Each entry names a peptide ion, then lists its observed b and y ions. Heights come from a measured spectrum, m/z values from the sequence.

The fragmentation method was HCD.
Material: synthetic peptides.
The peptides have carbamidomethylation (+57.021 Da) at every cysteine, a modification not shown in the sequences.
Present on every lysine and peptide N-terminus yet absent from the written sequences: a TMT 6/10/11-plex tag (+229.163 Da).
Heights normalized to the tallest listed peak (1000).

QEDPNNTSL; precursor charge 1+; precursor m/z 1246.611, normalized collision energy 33
1) 358.229;110 "b1"
2) 487.271;130 "b2"
3) 602.298;1000 "b3"
4) 645.320;50 "y6"
5) 699.351;10 "b4"
6) 813.394;60 "b5"
7) 927.437;100 "b6"
8) 1028.485;60 "b7"
9) 1115.517;30 "b8"

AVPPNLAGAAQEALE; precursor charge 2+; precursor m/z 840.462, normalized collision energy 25
1) 148.060;57 "y1"
2) 261.145;151 "y2"
3) 301.207;76 "b1"
4) 332.182;38 "y3"
5) 400.276;1000 "b2"
6) 461.224;76 "y4"
7) 589.283;57 "y5"
8) 660.320;38 "y6"
9) 708.424;132 "b5"
10) 788.378;19 "y8"
11) 821.508;226 "b6"
12) 859.416;19 "y9"
13) 892.545;491 "b7"
14) 1020.604;434 "b9"
15) 1091.641;453 "b10"
16) 1219.700;76 "b11"
17) 1280.648;151 "y13"
18) 1348.742;19 "b12"
19) 1419.779;57 "b13"

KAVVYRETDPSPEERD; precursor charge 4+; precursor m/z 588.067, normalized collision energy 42
1) 134.045;20 "y1"
2) 290.146;140 "y2"
3) 294.218;100 "b1^2+"
4) 323.146;40 "y5^2+"
5) 329.736;100 "b2^2+"
6) 379.270;300 "b3^2+"
7) 392.594;80 "b6^3+"
8) 419.188;290 "y3"
9) 428.805;340 "b4^2+"
10) 435.608;20 "b7^3+"
11) 469.290;80 "b8^3+"
12) 507.633;1000 "b9^3+"
13) 510.336;170 "b5^2+"
14) 539.984;40 "b10^3+"
15) 548.231;40 "y4"
16) 568.994;70 "b11^3+"
17) 587.428;20 "b1"
18) 645.284;210 "y5"
19) 652.908;10 "b7^2+"
20) 703.432;10 "b8^2+"
21) 732.316;60 "y6"
22) 757.534;30 "b3"
23) 760.945;160 "b9^2+"
24) 829.369;810 "y7"
25) 852.988;30 "b11^2+"
26) 856.602;20 "b4"

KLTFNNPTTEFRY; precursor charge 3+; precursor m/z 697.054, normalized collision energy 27
1) 182.081;60 "y1"
2) 294.218;100 "b1^2+"
3) 350.760;130 "b2^2+"
4) 401.284;280 "b3^2+"
5) 457.224;140 "y7^2+"
6) 474.818;210 "b4^2+"
7) 485.251;740 "y3"
8) 514.246;40 "y8^2+"
9) 531.839;390 "b5^2+"
10) 587.428;50 "b1"
11) 588.861;1000 "b6^2+"
12) 614.293;50 "y4"
13) 687.911;230 "b8^2+"
14) 715.341;90 "y5"
15) 738.435;90 "b9^2+"
16) 802.956;590 "b10^2+"
17) 816.389;80 "y6"
18) 876.490;70 "b11^2+"
19) 913.441;360 "y7"
20) 1027.484;50 "y8"
21) 1141.527;50 "y9"
22) 1176.714;80 "b6"
23) 1288.596;40 "y10"

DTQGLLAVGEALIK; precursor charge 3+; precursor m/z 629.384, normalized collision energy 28
1) 376.276;780 "y1"
2) 479.810;30 "y7^2+"
3) 489.360;1000 "y2"
4) 574.303;20 "b3"
5) 602.444;500 "y3"
6) 631.325;80 "b4"
7) 673.481;230 "y4"
8) 744.409;270 "b5"
9) 802.524;100 "y5"
10) 857.493;200 "b6"
11) 859.545;350 "y6"
12) 928.530;430 "b7"
13) 958.613;40 "y7"
14) 1027.599;130 "b8"
15) 1029.651;30 "y8"
16) 1084.620;30 "b9"
17) 1213.663;20 "b10"
18) 1284.700;30 "b11"

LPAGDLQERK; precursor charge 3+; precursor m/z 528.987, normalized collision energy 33
1) 266.692;70 "y2^2+"
2) 331.213;10 "y3^2+"
3) 343.254;350 "b1"
4) 376.276;50 "y1"
5) 451.785;1000 "y5^2+"
6) 509.298;20 "y6^2+"
7) 511.344;20 "b3"
8) 537.809;10 "y7^2+"
9) 568.366;10 "b4"
10) 573.327;20 "y8^2+"
11) 605.343;20 "b9^2+"
12) 621.854;640 "y9^2+"
13) 683.393;290 "b5"
14) 796.477;20 "b6"

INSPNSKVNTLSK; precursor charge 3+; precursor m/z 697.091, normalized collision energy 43
1) 343.254;1000 "b1"
2) 376.276;690 "y1"
3) 457.297;910 "b2"
4) 463.308;900 "y2"
5) 544.329;500 "b3"
6) 576.392;350 "y3"
7) 600.361;300 "b7^2+"
8) 624.408;50 "y7^2+"
9) 641.382;40 "b4"
10) 649.895;80 "b8^2+"
11) 667.924;70 "y8^2+"
12) 677.440;240 "y4"
13) 706.917;140 "b9^2+"
14) 724.945;20 "y9^2+"
15) 755.425;150 "b5"
16) 757.441;100 "b10^2+"
17) 773.472;250 "y10^2+"
18) 791.482;380 "y5"
19) 813.983;30 "b11^2+"
20) 816.988;90 "y11^2+"
21) 842.457;140 "b6"
22) 874.009;100 "y12^2+"
23) 890.551;210 "y6"
24) 1199.715;20 "b7"

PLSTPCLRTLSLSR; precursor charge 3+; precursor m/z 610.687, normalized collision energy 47
1) 175.119;1000 "y1"
2) 262.151;120 "y2"
3) 327.223;50 "b1"
4) 375.235;40 "y3"
5) 416.754;10 "y7^2+"
6) 440.307;290 "b2"
7) 462.267;130 "y4"
8) 473.296;20 "y8^2+"
9) 527.339;330 "b3"
10) 575.351;110 "y5"
11) 577.831;20 "b8^2+"
12) 601.837;40 "y10^2+"
13) 628.387;270 "b4"
14) 676.399;170 "y6"
15) 684.897;20 "b10^2+"
16) 695.877;20 "y12^2+"
17) 728.413;30 "b11^2+"
18) 828.471;20 "b13^2+"
19) 885.470;30 "b6"
20) 998.554;30 "b7"